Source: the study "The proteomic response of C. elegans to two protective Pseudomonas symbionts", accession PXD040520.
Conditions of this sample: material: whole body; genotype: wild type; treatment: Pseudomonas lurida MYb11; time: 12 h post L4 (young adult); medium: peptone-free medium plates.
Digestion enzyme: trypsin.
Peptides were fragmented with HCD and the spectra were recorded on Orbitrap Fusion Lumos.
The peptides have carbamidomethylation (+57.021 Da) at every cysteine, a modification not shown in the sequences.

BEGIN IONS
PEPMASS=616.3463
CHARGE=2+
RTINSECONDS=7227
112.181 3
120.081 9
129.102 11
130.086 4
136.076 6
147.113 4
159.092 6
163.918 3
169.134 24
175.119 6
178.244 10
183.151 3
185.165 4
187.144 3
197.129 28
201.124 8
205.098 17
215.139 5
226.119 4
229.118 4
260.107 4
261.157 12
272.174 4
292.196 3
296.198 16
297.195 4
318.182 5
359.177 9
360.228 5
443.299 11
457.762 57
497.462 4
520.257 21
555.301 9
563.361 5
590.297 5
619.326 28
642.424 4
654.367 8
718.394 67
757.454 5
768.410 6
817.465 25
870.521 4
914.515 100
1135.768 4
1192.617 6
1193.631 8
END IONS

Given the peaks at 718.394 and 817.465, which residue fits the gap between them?
That is a gap of 99.071, so it matches valine (V) (residue mass 99.068).

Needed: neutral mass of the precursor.
Take the m/z, subtract 1.00728, multiply what remains by 2, and you get 1230.678 Da.

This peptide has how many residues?
Number of residues: 11.

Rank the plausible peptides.
FGIPVVVCVNK
Estimated confidence: secure

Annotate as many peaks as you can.
147.113 y1, 261.157 y2, 360.228 y3, 520.257 y4, 619.326 y5, 718.394 y6, 817.465 y7, 914.515 y8, 457.762 y8++, 205.098 b2, 318.182 b3, 129.102 y1-H2O, 130.086 y1-NH3, 169.134 int PV-CO, 197.129 int PV, 260.107 int VC, 296.198 int PVV, 359.177 int VVC, 555.301 int PVVVC, 654.367 int PVVVCV, 120.081 imm F

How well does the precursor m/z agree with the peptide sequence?
The calculated m/z comes out at 616.3470, for an error of -1.2 ppm.

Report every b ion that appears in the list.
b2 and b3.

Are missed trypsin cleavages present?
Zero missed sites.